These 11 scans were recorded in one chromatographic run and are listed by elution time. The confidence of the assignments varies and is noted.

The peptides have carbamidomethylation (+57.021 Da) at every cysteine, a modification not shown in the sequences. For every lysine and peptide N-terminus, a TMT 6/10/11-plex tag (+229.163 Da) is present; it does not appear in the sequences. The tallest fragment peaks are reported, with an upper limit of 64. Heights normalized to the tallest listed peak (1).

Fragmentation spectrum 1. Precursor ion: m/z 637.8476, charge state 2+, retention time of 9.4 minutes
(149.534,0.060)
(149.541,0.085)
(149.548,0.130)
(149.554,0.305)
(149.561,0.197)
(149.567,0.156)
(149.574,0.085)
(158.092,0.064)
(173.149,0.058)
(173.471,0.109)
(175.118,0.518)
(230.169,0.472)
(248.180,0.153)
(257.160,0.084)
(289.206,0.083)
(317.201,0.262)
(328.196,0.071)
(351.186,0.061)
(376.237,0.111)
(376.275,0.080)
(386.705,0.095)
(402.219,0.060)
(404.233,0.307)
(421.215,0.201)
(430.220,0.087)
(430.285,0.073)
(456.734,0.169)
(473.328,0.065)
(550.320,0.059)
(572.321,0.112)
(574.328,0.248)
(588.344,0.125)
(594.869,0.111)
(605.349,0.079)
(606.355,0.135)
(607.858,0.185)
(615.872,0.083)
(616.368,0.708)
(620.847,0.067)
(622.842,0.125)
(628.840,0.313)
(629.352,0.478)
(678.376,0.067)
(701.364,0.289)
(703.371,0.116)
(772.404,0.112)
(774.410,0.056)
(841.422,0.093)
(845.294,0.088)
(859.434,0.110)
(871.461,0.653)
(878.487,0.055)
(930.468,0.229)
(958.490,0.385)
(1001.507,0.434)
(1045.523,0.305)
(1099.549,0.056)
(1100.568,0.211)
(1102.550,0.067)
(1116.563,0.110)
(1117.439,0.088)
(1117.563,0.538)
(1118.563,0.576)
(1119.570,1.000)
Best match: SSPAEASAAVR
Est. probability: 99%
Competing matches: none in contention
Modifications: only the fixed ones; Theoretical neutral mass: 1273.6829 Da; Residues the ladder does not order: none
Annotated peaks: 175.118 -> y1 | 574.328 -> y6 | 703.371 -> y7 | 774.410 -> y8 | 871.461 -> y9 | 958.490 -> y10 | 317.201 -> b1 | 404.233 -> b2 | 572.321 -> b4 | 701.364 -> b5 | 772.404 -> b6 | 859.434 -> b7 | 930.468 -> b8 | 1001.507 -> b9 | 1100.568 -> b10 | 158.092 -> y1-NH3 | 257.160 -> y2-NH3 | 328.196 -> y3-NH3 | 841.422 -> b7-H2O | 289.206 -> a1 | 376.237 -> a2 | 628.840 -> precursor-H2O^2 | 230.169 -> cleaved tag

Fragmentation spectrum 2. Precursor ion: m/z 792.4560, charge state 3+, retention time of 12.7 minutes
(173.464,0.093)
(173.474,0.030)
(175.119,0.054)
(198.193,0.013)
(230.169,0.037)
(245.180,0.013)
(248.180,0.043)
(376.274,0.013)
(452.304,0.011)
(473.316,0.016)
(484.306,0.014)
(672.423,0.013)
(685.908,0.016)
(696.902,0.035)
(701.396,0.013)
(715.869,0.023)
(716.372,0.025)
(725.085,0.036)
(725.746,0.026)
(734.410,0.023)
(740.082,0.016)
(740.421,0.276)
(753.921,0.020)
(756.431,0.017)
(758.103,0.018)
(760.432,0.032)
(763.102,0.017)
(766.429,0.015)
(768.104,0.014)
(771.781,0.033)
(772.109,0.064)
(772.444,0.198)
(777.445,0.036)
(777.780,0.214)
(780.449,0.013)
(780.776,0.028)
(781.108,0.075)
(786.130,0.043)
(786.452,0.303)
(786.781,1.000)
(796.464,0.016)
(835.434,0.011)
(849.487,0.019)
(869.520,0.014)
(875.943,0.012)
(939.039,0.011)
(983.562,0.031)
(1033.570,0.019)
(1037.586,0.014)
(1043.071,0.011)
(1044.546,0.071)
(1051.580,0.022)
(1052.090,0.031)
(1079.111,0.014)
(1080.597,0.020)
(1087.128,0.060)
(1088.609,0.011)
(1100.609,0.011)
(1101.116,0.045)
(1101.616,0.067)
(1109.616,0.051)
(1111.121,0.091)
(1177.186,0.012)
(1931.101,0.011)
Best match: KTTRPAQENISLGPQVR with a sodium ion in place of a proton (+21.982 Da) (unlocalised)
Est. probability: 40%
Competing matches: anything else [60%]
Annotated peaks: 175.119 -> y1 | 756.431 -> y7 | 869.520 -> y8 | 983.562 -> y9 | 715.869 -> y13^2 | 473.316 -> b4^2 | 696.902 -> b8^2 | 753.921 -> b9^2 | 939.039 -> b13^2 | 1051.580 -> b15^2 | 1101.116 -> b16^2 | 835.434 -> y15-H2O^2 | 1043.071 -> b15-NH3^2 | 786.452 -> precursor-H2O^3 | 786.781 -> precursor-NH3^3 | 230.169 -> cleaved tag | 716.372 -> y13^2 13C | 1052.090 -> b15^2 13C | 1101.616 -> b16^2 13C

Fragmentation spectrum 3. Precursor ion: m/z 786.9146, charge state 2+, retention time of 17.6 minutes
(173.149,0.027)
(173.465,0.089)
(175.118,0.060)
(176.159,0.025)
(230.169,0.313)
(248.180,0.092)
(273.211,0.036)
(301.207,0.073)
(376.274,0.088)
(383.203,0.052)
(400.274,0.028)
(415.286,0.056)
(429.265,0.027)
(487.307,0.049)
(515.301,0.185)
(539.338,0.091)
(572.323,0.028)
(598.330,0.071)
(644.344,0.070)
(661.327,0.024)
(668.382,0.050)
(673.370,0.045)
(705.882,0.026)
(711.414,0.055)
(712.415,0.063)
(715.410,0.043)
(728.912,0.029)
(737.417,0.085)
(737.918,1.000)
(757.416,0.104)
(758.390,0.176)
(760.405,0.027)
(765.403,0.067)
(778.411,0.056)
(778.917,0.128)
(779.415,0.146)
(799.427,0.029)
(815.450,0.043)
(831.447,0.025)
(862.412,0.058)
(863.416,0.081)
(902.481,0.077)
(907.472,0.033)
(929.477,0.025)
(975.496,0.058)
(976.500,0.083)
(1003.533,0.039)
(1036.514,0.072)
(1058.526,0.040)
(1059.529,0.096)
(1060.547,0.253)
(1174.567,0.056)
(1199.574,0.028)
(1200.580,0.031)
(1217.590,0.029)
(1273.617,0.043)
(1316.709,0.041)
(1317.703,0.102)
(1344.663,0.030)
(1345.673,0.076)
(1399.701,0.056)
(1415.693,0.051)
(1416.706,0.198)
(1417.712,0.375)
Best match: AVDEW(diox)IPTPQR
Est. probability: 90%
Competing matches: none in contention
Modifications: dioxidation on W5; Theoretical neutral mass: 1571.8147 Da; Residues the ladder does not order: P7-Q10
Annotated peaks: 175.118 -> y1 | 598.330 -> y5 | 711.414 -> y6 | 929.477 -> y7 | 1058.526 -> y8 | 301.207 -> b1 | 400.274 -> b2 | 515.301 -> b3 | 644.344 -> b4 | 862.412 -> b5 | 975.496 -> b6 | 383.203 -> y3-NH3 | 273.211 -> a1 | 487.307 -> a3 | 230.169 -> cleaved tag

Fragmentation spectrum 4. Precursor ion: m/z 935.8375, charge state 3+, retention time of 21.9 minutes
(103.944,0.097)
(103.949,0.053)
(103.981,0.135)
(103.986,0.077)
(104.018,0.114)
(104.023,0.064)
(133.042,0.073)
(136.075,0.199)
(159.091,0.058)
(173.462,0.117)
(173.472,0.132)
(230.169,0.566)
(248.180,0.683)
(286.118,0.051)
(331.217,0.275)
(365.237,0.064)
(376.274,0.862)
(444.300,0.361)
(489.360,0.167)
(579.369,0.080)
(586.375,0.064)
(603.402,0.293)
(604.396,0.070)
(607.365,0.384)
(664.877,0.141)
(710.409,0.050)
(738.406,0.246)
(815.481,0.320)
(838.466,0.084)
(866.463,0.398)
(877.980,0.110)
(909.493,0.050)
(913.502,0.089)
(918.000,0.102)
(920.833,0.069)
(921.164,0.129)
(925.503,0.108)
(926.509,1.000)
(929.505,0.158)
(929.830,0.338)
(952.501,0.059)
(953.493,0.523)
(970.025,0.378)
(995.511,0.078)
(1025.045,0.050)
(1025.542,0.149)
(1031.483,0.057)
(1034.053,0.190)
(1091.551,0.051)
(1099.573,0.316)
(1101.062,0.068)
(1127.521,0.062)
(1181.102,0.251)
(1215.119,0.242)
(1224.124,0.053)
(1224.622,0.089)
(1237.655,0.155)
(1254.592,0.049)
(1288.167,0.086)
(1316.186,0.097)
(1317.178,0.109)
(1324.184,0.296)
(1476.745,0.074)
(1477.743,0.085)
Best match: TLYMQSPPSLEQQTRPNLDK isolated at M+1
Est. probability: 99%
Competing matches: none in contention
Modifications: only the fixed ones; Theoretical neutral mass: 2803.4944 Da; Residues the ladder does not order: P8-E11, Q12-R15, P16-N17, L18-D19
Annotated peaks: 376.274 -> y1 | 815.481 -> y5 | 664.877 -> y9^2 | 877.980 -> y13^2 | 926.509 -> y14^2 | 970.025 -> y15^2 | 1034.053 -> y16^2 | 1099.573 -> y17^2 | 1181.102 -> y18^2 | 1237.655 -> y19^2 | 331.217 -> b1 | 444.300 -> b2 | 607.365 -> b3 | 738.406 -> b4 | 866.463 -> b5 | 953.493 -> b6 | 1476.745 -> b11 | 995.511 -> b15^2 | 1101.062 -> b17^2 | 1215.119 -> b19^2 | 586.375 -> y3-H2O | 918.000 -> y14-NH3^2 | 1025.045 -> y16-H2O^2 | 1025.542 -> y16-NH3^2 | 579.369 -> a3 | 710.409 -> a4 | 838.466 -> a5 | 925.503 -> a6 | 929.505 -> precursor-H2O^3 | 929.830 -> precursor-NH3^3 | 136.075 -> imm Y | 230.169 -> cleaved tag | 1477.743 -> b11 13C

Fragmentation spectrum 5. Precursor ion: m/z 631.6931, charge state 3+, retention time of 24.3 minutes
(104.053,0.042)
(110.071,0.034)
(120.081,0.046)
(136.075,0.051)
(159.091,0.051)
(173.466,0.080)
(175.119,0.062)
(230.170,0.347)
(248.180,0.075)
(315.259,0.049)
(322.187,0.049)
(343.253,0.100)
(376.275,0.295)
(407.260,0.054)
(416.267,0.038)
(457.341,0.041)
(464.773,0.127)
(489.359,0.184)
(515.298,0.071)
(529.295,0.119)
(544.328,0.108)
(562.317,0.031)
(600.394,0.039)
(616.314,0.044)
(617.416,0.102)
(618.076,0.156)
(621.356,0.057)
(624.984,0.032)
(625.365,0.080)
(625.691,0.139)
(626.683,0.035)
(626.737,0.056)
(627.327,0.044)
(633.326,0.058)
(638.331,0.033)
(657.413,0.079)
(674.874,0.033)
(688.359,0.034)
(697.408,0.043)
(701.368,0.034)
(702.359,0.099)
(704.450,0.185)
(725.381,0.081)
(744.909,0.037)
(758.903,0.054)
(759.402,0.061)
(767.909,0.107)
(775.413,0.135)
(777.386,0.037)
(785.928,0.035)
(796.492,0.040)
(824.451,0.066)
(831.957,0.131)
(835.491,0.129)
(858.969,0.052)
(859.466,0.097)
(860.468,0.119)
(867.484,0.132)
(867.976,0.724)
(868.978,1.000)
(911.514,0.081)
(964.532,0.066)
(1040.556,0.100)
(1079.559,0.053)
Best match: LSNIRDEMSQLK isolated at M+1
Est. probability: 99%
Competing matches: none in contention
Modifications: only the fixed ones; Theoretical neutral mass: 1891.0603 Da; Residues the ladder does not order: S2-N3
Annotated peaks: 376.275 -> y1 | 489.359 -> y2 | 617.416 -> y3 | 704.450 -> y4 | 835.491 -> y5 | 964.532 -> y6 | 1079.559 -> y7 | 674.874 -> y9^2 | 775.413 -> y11^2 | 343.253 -> b1 | 544.328 -> b3 | 657.413 -> b4 | 407.260 -> b5^2 | 464.773 -> b6^2 | 529.295 -> b7^2 | 638.331 -> b9^2 | 702.359 -> b10^2 | 758.903 -> b11^2 | 600.394 -> y3-NH3 | 796.492 -> b5-NH3 | 911.514 -> b6-NH3 | 1040.556 -> b7-NH3 | 315.259 -> a1 | 104.053 -> imm M | 230.170 -> cleaved tag | 759.402 -> b11^2 13C

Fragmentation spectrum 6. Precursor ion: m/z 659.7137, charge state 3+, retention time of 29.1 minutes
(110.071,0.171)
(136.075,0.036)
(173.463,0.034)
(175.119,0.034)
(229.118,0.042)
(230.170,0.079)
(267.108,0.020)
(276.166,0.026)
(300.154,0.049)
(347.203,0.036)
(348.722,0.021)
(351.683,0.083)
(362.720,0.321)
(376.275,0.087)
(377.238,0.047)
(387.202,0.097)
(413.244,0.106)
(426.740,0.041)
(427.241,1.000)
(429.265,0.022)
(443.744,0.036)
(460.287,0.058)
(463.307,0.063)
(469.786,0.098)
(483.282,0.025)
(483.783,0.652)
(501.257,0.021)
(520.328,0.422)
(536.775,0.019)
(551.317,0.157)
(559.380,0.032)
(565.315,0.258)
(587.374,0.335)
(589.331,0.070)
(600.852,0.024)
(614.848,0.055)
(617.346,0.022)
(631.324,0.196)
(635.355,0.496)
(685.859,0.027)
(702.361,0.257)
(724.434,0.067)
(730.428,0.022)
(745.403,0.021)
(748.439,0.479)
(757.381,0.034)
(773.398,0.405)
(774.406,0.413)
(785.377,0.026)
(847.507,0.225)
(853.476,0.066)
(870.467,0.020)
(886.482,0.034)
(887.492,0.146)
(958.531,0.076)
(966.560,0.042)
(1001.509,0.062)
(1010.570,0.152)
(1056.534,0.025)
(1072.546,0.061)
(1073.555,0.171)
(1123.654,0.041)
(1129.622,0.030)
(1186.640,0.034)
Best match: FPLHELYVIDGSK isolated at M+1
Est. probability: 99%
Competing matches: none in contention
Modifications: only the fixed ones; Theoretical neutral mass: 1975.1184 Da; Residues the ladder does not order: P2-L3
Annotated peaks: 376.275 -> y1 | 463.307 -> y2 | 520.328 -> y3 | 635.355 -> y4 | 748.439 -> y5 | 847.507 -> y6 | 1010.570 -> y7 | 1123.654 -> y8 | 377.238 -> b1 | 587.374 -> b3 | 724.434 -> b4 | 362.720 -> b4^2 | 853.476 -> b5 | 427.241 -> b5^2 | 966.560 -> b6 | 483.783 -> b6^2 | 1129.622 -> b7 | 565.315 -> b7^2 | 614.848 -> b8^2 | 617.346 -> y4-H2O | 730.428 -> y5-H2O | 559.380 -> a3 | 229.118 -> int ID | 267.108 -> int HE | 110.071 -> imm H | 136.075 -> imm Y | 230.170 -> cleaved tag

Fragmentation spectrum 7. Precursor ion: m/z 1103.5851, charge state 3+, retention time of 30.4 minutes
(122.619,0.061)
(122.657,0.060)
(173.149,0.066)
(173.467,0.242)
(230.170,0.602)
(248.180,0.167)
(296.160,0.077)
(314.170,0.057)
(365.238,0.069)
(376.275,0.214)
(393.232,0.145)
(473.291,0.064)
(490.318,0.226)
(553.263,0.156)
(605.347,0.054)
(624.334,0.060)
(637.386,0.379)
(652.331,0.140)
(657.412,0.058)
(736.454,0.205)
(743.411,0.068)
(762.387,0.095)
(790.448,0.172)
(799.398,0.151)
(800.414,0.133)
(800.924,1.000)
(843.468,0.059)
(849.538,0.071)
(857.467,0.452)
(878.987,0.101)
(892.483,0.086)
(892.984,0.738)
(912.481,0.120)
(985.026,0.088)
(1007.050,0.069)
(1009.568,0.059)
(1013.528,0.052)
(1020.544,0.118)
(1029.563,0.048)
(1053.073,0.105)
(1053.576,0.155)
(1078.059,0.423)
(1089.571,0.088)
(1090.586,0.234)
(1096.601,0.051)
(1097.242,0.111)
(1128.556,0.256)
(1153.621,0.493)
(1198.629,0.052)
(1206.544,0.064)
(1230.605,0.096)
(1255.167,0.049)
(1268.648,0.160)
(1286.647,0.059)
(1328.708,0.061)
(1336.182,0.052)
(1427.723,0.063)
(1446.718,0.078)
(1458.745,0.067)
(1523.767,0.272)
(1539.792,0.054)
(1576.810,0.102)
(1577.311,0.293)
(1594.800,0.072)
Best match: YCVFLTDKDIAPSAN(deam)GSCIVFNK isolated at M+1
Est. probability: 90%
Competing matches: none in contention
Modifications: deamidation on N15; Theoretical neutral mass: 3306.7237 Da; Residues the ladder does not order: P12-S13
Annotated peaks: 376.275 -> y1 | 490.318 -> y2 | 637.386 -> y3 | 736.454 -> y4 | 849.538 -> y5 | 1009.568 -> y6 | 1096.601 -> y7 | 1153.621 -> y8 | 1268.648 -> y9 | 1523.767 -> y12 | 762.387 -> y12^2 | 1594.800 -> y13 | 1090.586 -> y16^2 | 1198.629 -> y18^2 | 1255.167 -> y19^2 | 1328.708 -> y20^2 | 393.232 -> b1 | 553.263 -> b2 | 652.331 -> b3 | 799.398 -> b4 | 912.481 -> b5 | 1013.528 -> b6 | 1128.556 -> b7 | 743.411 -> b8^2 | 800.924 -> b9^2 | 857.467 -> b10^2 | 892.984 -> b11^2 | 985.026 -> b13^2 | 1020.544 -> b14^2 | 1078.059 -> b15^2 | 1286.647 -> b19^2 | 1336.182 -> b20^2 | 473.291 -> y2-NH3 | 365.238 -> a1 | 624.334 -> a3 | 1097.242 -> precursor-H2O^3 | 657.412 -> int KDIA | 230.170 -> cleaved tag

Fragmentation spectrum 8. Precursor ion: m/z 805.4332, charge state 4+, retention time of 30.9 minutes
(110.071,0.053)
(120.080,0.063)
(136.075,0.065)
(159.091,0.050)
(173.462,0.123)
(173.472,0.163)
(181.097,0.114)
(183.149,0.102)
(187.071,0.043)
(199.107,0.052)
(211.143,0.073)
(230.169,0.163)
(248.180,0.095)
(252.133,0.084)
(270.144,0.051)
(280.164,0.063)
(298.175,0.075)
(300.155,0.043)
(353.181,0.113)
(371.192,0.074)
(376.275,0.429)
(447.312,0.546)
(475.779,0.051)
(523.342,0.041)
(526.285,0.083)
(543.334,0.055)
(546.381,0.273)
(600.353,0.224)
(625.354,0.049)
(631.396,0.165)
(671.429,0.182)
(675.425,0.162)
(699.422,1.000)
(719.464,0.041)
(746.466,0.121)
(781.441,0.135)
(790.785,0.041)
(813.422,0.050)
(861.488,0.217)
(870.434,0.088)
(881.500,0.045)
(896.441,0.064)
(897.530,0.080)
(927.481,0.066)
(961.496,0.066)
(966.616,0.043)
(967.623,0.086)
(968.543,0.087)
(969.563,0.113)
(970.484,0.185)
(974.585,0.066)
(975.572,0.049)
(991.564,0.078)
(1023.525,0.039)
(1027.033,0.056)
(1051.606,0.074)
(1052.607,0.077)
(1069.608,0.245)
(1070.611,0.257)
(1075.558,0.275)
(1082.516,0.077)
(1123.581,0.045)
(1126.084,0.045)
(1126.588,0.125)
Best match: LAEGVPTATPISLDVTNDQALDAEVAK + a sodium ion in place of a proton (+21.982 Da) (site open)
Est. probability: 90%
Competing matches: none in contention
Annotated peaks: 376.275 -> y1 | 447.312 -> y2 | 546.381 -> y3 | 675.425 -> y4 | 746.466 -> y5 | 861.488 -> y6 | 870.434 -> y14^2 | 970.484 -> y16^2 | 1027.033 -> y17^2 | 1075.558 -> y18^2 | 1126.084 -> y19^2 | 543.334 -> b3 | 600.353 -> b4 | 699.422 -> b5 | 897.530 -> b7 | 1069.608 -> b9 | 961.496 -> y16-H2O^2 | 1051.606 -> b9-H2O | 671.429 -> a5 | 181.097 -> int PT-H2O | 183.149 -> int PI-CO | 187.071 -> int EG | 199.107 -> int PT | 211.143 -> int PI | 252.133 -> int PTA-H2O | 270.144 -> int PTA | 280.164 -> int VPT-H2O | 298.175 -> int VPT | 300.155 -> int ALD | 371.192 -> int PTAT | 526.285 -> int PISLD | 625.354 -> int PISLDV | 230.169 -> cleaved tag | 1052.607 -> b9-H2O 13C | 1070.611 -> b9 13C

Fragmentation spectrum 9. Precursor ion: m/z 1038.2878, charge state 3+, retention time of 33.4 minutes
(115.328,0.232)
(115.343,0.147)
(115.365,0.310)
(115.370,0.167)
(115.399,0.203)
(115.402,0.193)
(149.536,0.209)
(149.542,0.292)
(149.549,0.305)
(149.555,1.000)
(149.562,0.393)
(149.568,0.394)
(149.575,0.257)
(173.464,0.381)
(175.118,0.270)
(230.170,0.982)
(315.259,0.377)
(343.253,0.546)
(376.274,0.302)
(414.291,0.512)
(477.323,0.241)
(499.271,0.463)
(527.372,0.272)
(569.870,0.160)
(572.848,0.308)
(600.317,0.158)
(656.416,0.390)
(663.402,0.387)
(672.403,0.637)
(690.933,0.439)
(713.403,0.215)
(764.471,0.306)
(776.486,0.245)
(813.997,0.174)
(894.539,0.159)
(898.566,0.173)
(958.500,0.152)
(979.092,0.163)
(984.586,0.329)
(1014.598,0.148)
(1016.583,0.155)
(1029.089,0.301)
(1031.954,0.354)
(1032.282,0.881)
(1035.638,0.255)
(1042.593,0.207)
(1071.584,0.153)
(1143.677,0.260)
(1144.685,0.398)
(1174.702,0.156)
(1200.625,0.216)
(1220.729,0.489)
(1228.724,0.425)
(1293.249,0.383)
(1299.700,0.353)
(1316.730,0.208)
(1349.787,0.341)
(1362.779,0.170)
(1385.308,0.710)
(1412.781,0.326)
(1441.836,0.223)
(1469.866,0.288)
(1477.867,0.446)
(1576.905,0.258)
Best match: IAIEGLSELGILKGDKDEILAAR isolated at M+1
Est. probability: 99%
Competing matches: none in contention
Modifications: only the fixed ones; Theoretical neutral mass: 3110.8523 Da; Residues the ladder does not order: G5-L6, S7-E8, G10-K13, G14-D15, K16-D17, E18-A22
Annotated peaks: 175.118 -> y1 | 672.403 -> y6 | 1144.685 -> y8 | 572.848 -> y8^2 | 1316.730 -> y10 | 979.092 -> y14^2 | 1035.638 -> y15^2 | 1143.677 -> y17^2 | 1228.724 -> y19^2 | 1293.249 -> y20^2 | 1349.787 -> y21^2 | 1385.308 -> y22^2 | 343.253 -> b1 | 414.291 -> b2 | 527.372 -> b3 | 656.416 -> b4 | 1042.593 -> b8 | 898.566 -> b13^2 | 984.586 -> b15^2 | 1220.729 -> b17^2 | 1299.700 -> y10-NH3 | 315.259 -> a1 | 1014.598 -> a8 | 1031.954 -> precursor-H2O^3 | 1032.282 -> precursor-NH3^3 | 230.170 -> cleaved tag

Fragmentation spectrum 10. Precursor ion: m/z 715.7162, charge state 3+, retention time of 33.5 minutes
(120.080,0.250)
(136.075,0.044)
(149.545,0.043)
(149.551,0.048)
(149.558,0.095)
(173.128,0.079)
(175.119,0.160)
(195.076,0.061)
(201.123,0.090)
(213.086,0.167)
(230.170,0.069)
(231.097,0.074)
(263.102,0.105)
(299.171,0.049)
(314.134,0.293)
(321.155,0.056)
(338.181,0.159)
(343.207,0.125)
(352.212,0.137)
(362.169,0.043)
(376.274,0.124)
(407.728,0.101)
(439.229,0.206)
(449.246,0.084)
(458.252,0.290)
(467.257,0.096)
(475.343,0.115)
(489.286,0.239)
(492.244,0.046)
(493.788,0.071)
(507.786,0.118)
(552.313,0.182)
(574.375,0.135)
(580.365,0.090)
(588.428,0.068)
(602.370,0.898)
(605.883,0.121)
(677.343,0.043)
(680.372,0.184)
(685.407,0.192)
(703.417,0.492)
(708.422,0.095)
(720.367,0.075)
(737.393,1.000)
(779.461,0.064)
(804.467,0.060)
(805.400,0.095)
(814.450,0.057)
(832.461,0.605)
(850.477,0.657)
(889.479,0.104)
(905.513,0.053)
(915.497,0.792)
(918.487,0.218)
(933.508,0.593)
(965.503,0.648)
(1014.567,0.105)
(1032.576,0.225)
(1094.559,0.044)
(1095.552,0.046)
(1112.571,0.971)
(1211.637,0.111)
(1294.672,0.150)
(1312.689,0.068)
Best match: TTGITETVFDLGQLTYR isolated at M+1
Est. probability: 99%
Competing matches: none in contention
Modifications: only the fixed ones; Theoretical neutral mass: 2143.1364 Da; Residues the ladder does not order: T1-G3
Annotated peaks: 175.119 -> y1 | 338.181 -> y2 | 439.229 -> y3 | 552.313 -> y4 | 680.372 -> y5 | 737.393 -> y6 | 850.477 -> y7 | 965.503 -> y8 | 1112.571 -> y9 | 1211.637 -> y10 | 1312.689 -> y11 | 489.286 -> b3 | 602.370 -> b4 | 703.417 -> b5 | 832.461 -> b6 | 933.508 -> b7 | 1032.576 -> b8 | 1294.672 -> b10 | 321.155 -> y2-NH3 | 720.367 -> y6-NH3 | 1094.559 -> y9-H2O | 1095.552 -> y9-NH3 | 685.407 -> b5-H2O | 814.450 -> b6-H2O | 915.497 -> b7-H2O | 1014.567 -> b8-H2O | 574.375 -> a4 | 804.467 -> a6 | 905.513 -> a7 | 173.128 -> int TV-CO | 201.123 -> int TV | 213.086 -> int TE-H2O | 231.097 -> int TE | 263.102 -> int FD | 299.171 -> int LGQ | 362.169 -> int VFD | 120.080 -> imm F | 136.075 -> imm Y | 230.170 -> cleaved tag

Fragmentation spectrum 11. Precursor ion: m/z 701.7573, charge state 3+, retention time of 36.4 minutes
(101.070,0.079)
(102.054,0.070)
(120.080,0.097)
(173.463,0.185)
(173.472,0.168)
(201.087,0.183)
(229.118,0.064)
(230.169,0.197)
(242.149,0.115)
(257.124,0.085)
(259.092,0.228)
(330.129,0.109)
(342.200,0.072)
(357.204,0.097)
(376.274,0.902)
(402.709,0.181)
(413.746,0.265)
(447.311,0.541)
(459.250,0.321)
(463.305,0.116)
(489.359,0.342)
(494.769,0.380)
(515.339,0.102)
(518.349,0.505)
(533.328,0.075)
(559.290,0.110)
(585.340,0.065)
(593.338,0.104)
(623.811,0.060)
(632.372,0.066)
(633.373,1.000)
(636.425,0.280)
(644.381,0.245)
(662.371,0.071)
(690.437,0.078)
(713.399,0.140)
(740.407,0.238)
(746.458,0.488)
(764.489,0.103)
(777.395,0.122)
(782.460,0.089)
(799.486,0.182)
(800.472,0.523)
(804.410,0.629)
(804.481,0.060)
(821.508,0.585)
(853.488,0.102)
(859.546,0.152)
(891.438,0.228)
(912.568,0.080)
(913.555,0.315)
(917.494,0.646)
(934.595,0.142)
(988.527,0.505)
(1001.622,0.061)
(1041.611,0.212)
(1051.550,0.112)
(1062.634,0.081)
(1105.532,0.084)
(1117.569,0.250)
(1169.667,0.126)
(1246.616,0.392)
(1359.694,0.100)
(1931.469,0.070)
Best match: Q(deam)IQTVIQQIGQFIK
Est. probability: 80%
Competing matches: QIQ(deam)TVIQQIGQFIK [15%]
Too few site-determining ions to place the modification firmly.
Annotated peaks for the leading candidate: 376.274 -> y1 | 489.359 -> y2 | 636.425 -> y3 | 764.489 -> y4 | 821.508 -> y5 | 934.595 -> y6 | 800.472 -> b5 | 913.555 -> b6 | 1041.611 -> b7 | 1169.667 -> b8 | 804.481 -> y5-NH3 | 782.460 -> b5-H2O | 101.070 -> imm Q | 120.080 -> imm F | 230.169 -> cleaved tag

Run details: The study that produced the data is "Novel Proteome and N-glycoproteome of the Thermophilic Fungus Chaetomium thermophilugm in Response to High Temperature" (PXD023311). Derived from Thermochaetoides thermophila. Sample details: strain: CGMCC 3.17990; material: mycelium; medium: CCM medium; time: 3 days growth; temperature: 30, 50 and 55 °C mixed in one TMT set; fraction: 12. Digestion protease: trypsin. Note that the data were acquired on Q Exactive Plus with HCD fragmentation.